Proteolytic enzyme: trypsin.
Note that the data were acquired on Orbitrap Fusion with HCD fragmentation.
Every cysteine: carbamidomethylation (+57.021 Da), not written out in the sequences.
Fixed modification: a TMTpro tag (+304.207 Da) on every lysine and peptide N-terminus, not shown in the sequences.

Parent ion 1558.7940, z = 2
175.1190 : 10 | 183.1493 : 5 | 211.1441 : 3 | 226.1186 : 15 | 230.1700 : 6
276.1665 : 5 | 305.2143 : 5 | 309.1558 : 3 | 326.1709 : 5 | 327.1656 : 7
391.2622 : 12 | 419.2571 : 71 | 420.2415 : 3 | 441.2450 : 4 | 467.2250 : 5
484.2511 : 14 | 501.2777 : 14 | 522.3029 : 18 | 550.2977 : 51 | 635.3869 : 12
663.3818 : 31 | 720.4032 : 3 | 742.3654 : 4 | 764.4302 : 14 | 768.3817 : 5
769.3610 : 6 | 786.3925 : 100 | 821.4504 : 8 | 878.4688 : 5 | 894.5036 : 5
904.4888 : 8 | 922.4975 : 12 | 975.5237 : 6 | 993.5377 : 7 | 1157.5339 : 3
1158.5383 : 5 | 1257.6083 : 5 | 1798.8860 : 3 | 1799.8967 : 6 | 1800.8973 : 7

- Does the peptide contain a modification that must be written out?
  Negative.

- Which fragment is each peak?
  175.12 is y1, 183.15 is internal-PL-CO, 211.14 is internal-PL, 226.12 is internal-PQ, 276.17 is y2, 305.21 is cleaved tag, 309.16 is internal-PQT-H2O, 326.17 is internal-PLD, 327.17 is internal-PQT, 391.26 is a1, 419.26 is b1, 484.25 is y4-NH3, 501.28 is y4, 522.30 is a2, 550.30 is b2, 635.39 is a3, 663.38 is b3, 764.43 is b4, 768.38 is y7-H2O, 769.36 is y7-NH3, 786.39 is y7, 821.45 is b5, 894.50 is a6, 904.49 is b6-H2O, 922.50 is b6, 975.52 is b7-H2O, 993.54 is b7, 1157.53 is y11, 1798.89 is y17, 1799.90 is y17+i, 1800.90 is y17+2i

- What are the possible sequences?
  NMITGTAPLDGCILVVAANDGPMPQTR
Match confidence: 0.99
Runners-up: n/a

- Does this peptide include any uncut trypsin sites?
  Zero.

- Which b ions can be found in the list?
  b1, b2, b3, b4, b5, b6 and b7.

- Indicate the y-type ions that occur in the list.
  y1, y2, y4, y7, y11 and y17.

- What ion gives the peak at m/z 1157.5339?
  Assignment for m/z 1157.5339: y11, i.e. the last 11 residues (AANDGPMPQTR), charge 1+.